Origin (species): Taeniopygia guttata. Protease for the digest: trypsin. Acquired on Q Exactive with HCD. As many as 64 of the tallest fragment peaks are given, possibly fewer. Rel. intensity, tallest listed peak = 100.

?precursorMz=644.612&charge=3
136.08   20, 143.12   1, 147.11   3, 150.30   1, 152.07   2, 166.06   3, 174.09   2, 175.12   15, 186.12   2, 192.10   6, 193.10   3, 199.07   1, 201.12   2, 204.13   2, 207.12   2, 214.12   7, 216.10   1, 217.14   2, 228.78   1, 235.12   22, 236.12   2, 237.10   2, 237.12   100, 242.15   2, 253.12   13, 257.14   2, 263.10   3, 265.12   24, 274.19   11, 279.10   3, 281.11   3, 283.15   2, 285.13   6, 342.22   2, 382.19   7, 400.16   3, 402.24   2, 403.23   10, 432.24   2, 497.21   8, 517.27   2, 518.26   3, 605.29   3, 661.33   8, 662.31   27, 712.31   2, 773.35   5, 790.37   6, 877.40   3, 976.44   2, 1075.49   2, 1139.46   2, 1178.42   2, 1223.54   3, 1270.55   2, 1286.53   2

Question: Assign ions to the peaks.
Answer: 136.08 imm. Y; 175.12 y1; 207.12 int PH-28; 216.10 int SQ; 235.12 int PH; 237.12 a2; 257.14 int HF-28; 263.10 int FD; 265.12 b2; 274.19 y2; 285.13 int HF; 382.19 int FPH; 400.16 int HFD; 403.23 y3; 497.21 int PHFD; 518.26 y4; 605.29 y5; 662.31 y6; 712.31 y12^2; 773.35 y7-17; 790.37 y7; 877.40 y8; 1139.46 y10; 1286.53 y11

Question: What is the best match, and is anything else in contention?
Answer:
1) TYFPHFDM[Oxidation]SQGSDQ[Deamidated]VR 98%

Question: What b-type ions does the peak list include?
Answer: b2.

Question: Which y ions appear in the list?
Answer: y1, y2, y3, y4, y5, y6, y7, y8, y10, y11 and y12.

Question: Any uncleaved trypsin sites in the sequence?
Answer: No missed cleavages.

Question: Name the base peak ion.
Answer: m/z 237.12 is identified as a2, representing the first 2 residues (TY), charge 1+, minus CO.